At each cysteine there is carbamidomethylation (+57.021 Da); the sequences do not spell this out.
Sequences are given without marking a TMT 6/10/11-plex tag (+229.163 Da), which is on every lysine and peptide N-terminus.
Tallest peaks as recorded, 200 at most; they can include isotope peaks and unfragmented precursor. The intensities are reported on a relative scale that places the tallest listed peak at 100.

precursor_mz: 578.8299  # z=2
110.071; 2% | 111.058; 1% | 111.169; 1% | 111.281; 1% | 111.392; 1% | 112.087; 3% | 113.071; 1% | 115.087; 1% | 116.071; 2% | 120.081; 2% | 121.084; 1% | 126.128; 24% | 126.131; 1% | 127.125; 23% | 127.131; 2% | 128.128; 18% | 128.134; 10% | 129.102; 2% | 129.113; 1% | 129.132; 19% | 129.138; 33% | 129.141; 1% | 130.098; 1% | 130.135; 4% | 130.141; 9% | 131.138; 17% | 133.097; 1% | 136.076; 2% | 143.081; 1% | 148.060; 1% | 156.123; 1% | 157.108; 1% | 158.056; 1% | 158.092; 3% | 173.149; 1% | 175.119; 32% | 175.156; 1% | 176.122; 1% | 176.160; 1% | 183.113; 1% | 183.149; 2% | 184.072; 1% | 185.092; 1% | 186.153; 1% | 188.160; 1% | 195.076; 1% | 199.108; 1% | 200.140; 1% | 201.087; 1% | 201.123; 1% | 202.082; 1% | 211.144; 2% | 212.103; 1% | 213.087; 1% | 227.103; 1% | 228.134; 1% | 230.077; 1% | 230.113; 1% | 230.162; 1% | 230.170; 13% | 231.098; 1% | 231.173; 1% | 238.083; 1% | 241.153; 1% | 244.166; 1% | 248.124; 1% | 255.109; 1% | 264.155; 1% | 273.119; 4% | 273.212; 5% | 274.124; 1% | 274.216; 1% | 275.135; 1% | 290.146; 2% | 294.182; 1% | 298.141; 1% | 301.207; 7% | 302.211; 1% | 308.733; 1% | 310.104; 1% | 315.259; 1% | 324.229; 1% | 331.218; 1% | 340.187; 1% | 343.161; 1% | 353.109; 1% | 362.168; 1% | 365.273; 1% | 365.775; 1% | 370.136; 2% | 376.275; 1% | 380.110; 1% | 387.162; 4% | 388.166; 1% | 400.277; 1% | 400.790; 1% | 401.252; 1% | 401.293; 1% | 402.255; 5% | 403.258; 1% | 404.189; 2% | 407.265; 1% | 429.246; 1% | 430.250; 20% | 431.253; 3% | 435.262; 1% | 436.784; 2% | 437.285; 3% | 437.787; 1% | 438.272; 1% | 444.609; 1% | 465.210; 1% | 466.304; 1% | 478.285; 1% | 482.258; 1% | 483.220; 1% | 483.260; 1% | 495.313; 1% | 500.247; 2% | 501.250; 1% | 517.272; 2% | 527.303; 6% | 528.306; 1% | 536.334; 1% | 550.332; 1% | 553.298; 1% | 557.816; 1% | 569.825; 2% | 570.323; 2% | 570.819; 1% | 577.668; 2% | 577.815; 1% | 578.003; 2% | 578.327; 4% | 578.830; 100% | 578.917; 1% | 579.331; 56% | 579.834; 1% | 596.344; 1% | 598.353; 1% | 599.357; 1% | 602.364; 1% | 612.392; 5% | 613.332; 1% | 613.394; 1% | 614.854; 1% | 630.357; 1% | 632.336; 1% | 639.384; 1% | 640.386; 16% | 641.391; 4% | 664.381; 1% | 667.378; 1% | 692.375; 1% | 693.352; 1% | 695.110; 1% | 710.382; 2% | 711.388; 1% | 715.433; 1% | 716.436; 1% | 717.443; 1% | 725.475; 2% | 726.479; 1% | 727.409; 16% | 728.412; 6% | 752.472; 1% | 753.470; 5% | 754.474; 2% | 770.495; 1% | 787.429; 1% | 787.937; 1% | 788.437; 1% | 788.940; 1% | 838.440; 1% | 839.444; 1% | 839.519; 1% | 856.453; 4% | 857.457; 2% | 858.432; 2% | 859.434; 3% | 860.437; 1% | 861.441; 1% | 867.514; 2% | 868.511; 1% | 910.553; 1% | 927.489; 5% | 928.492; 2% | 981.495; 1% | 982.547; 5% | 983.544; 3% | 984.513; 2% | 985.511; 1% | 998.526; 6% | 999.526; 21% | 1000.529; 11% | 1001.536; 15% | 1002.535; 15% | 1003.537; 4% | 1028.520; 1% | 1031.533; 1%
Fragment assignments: y(1) 175.119, y(2) 290.146, y(3) 404.189, y(4) 517.272, y(5) 630.357, y(6) 727.409, y(7) 856.453, b(1) 301.207, b(2) 430.250, b(3) 527.303, b(4) 640.386, b(5) 753.470, b(6) 867.514, b(7) 982.547, y(1)-18 157.108, y(1)-17 158.092, y(2)-17 273.119, y(3)-17 387.162, y(4)-17 500.247, y(5)-17 613.332, y(6)-17 710.382, y(7)-18 838.440, a(1) 273.212, a(2) 402.255, a(4) 612.392, a(5) 725.475, a(6) 839.519, precursor-18^2 569.825, precursor-17^2 570.323, precursor^2 578.830, int. PL-28 183.149, int. EP-28 199.108, int. LN-28 200.140, int. ND-28 202.082, int. PL 211.144, int. EP 227.103, int. LN 228.134, int. ND 230.077, int. PLL 324.229, int. EPL 340.187, int. LND 343.161, int. PLLN 438.272, int. PLLND 553.298, imm R-17 112.087, imm R 129.113, whole tag 230.170, tag reporter 126.128, tag reporter 126.131, tag reporter 127.125, tag reporter 127.131, tag reporter 128.128, tag reporter 128.134, tag reporter 129.132, tag reporter 129.138, tag reporter 129.141, tag reporter 130.135, tag reporter 130.141, tag reporter 131.138, y(1) M+1 176.122, whole tag M+1 231.173, y(2)-17 M+1 274.124, a(1) M+1 274.216, b(1) M+1 302.211, y(3)-17 M+1 388.166, a(2) M+1 403.258, b(2) M+1 431.253, y(4)-17 M+1 501.250, b(3) M+1 528.306, precursor-17^2 M+1 570.819, precursor^2 M+1 579.331, precursor^2 M+2 579.834, a(4) M+1 613.394, b(4) M+1 641.391, y(6)-17 M+1 711.388, a(5) M+1 726.479, y(6) M+1 728.412, b(5) M+1 754.474, y(7)-18 M+1 839.444, y(7) M+1 857.457, b(6) M+1 868.511, b(7) M+1 983.544
Peptide: AEPLLNDR [very strong, 99%]
Mods: only the fixed ones
Molecular formula: C47[13C]4H86N13[15N]O16
Calculated monoisotopic mass: 1155.6451 Da
Precursor mass error: +0.1 ppm
Intensity explained: 76%
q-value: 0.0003

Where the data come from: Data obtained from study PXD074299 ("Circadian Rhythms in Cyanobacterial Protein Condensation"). Sample: Synechococcus elongatus PCC 7942 = FACHB-805. Protease: trypsin. Peptides were fragmented with HCD and the spectra were recorded on Orbitrap Fusion Lumos.